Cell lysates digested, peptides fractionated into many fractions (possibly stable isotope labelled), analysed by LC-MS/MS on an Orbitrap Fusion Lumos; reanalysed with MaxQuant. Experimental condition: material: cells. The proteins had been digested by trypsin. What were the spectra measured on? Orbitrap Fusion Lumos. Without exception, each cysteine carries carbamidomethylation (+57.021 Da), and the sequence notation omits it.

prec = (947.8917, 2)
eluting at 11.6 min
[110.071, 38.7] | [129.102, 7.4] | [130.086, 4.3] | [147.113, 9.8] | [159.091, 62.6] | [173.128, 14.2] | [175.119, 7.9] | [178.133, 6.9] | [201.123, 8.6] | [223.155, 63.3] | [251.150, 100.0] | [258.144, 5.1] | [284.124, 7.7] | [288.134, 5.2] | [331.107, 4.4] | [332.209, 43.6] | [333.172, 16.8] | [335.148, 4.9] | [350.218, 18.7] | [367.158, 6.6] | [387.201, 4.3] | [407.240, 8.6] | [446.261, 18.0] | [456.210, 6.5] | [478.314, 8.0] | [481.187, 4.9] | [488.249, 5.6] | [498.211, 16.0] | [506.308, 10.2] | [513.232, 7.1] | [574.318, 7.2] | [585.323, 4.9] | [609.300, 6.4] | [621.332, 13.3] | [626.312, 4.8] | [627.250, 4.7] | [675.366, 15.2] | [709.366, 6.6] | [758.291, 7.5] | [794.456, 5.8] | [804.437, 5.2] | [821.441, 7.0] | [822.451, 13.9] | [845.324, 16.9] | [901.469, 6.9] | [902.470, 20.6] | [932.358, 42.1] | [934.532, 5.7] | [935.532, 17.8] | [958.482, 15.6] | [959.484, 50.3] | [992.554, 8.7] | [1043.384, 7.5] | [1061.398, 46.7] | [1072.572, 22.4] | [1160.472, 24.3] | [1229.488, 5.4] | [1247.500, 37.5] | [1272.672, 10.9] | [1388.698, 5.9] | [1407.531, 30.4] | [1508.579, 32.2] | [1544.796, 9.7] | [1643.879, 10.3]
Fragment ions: {"immonium W": 159.09, "y8": 1061.40, "y7": 932.36, "y10": 1247.50, "y12": 1508.58, "y11": 1407.53, "y9": 1160.47, "y6": 845.32, "y3": 498.21, "a2": 173.13, "b2": 201.12, "y1": 175.12, "y8-H2O": 1043.38, "y5": 758.29, "b4": 488.25, "y10-H2O": 1229.49, "y2": 335.15, "y3-NH3": 481.19, "y4": 627.25, "b3": 387.20}
Proposed peptides:
#1 SLWTCSVESSMEYCR, 99%
Mods: only the fixed ones
Calculated monoisotopic mass: 1893.7696 Da
Precursor error: -0.4 ppm
Intensity explained: 36%
Backbone bonds with an ion: 13 of 14
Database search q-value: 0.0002
Neutral mass: 1893.769 Da
Order taken from the database: S1-L2